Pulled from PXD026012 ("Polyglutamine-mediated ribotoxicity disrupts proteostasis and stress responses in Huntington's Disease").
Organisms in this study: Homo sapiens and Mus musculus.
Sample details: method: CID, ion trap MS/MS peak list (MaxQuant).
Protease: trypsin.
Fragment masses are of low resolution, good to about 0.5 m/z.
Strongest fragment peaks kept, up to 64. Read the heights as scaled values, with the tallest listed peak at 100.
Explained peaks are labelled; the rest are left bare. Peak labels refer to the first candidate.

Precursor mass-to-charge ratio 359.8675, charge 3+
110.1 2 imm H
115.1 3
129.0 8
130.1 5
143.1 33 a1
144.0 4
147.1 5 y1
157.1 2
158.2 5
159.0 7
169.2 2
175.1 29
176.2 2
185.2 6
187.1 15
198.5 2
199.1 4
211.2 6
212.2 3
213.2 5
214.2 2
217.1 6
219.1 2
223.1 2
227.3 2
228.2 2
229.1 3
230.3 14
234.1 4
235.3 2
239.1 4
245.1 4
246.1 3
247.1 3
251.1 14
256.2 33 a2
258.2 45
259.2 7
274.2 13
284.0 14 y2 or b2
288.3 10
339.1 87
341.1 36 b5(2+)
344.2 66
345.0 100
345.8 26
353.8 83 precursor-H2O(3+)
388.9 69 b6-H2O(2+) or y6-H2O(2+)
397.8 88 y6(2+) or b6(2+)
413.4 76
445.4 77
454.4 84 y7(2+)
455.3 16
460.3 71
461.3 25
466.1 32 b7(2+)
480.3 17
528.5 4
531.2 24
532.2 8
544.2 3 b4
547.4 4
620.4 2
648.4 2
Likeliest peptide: [+57.0215]-ILMEHIHK (about even)